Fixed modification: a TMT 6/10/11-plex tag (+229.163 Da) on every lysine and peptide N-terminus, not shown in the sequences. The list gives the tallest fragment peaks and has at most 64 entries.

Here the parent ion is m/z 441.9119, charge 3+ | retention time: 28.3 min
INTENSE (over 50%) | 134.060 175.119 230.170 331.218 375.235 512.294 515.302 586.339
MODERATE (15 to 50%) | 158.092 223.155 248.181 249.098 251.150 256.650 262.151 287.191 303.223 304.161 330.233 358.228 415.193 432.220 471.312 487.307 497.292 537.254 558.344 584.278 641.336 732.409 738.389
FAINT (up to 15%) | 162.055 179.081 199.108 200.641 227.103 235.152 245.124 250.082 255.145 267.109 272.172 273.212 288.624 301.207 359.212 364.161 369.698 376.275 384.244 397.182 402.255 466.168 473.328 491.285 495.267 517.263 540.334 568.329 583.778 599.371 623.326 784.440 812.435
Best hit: TPSAPEHISR, secure
Mass error: -0.5 ppm | Bond coverage: 8 of 9 | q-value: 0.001 | Residues the ladder does not order: P2-S3
Annotation:
y1-17: 158.092
y1: 175.119
int(PE-28): 199.108
int(HI-28): 223.155
int(PE): 227.103
whole tag: 230.170
y2-17: 245.124
int(EH-18): 249.098
int(HI): 251.150
y4^2: 256.650
y2: 262.151
int(EH): 267.109
a1: 303.223
b1: 331.218
int(PEH): 364.161
y6^2: 369.698
y3: 375.235
a3: 487.307
y4-17: 495.267
b3-18: 497.292
y4: 512.294
b3: 515.302
a4: 558.344
b4-18: 568.329
b4: 586.339
y5-18: 623.326
y5: 641.336
y6: 738.389
a6: 784.440
b6: 812.435

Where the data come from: Source species: Drosophila melanogaster. Sample conditions: run type: fraction series; strain: w1118; material: thorax (skeletal muscle), male; mixed conditions: age 1 week and 8 weeks; fraction: 7. Protease for the digest: trypsin. How were the spectra acquired? On Orbitrap Fusion, using HCD.